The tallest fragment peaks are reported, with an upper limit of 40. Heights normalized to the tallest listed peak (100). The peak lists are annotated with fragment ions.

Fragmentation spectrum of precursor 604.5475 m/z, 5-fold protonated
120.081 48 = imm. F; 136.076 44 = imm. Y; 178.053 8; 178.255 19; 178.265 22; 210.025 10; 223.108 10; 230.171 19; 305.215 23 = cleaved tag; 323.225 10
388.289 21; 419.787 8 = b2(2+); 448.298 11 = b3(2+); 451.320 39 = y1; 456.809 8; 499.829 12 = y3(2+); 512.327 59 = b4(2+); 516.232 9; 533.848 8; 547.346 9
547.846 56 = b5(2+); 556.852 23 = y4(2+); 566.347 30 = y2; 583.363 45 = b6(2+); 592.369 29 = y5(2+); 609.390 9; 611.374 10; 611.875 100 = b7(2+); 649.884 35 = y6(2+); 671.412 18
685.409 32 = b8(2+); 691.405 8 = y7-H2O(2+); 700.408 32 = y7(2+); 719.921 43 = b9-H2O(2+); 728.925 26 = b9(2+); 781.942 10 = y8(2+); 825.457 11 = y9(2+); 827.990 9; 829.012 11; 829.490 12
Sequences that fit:
1. [+304.2071]-K[+304.2071]TGQAAGFSYTDANK[+304.2071]N[+0.9840]K[+304.2071] [99%]
Molecular formula: C109[13C]28H220N26[15N]8O40 | Matched intensity: 77% | Backbone bonds with an ion: 15 of 16 | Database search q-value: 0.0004 | Taxon: Mus musculus | Precursor neutral mass: 3017.701 Da | Residues the ladder does not order: K1-T2

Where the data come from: The analysed material came from Mus musculus. Sample details: material: heart. Digestion was done with trypsin. Spectra from Orbitrap Fusion Lumos, fragmentation method HCD.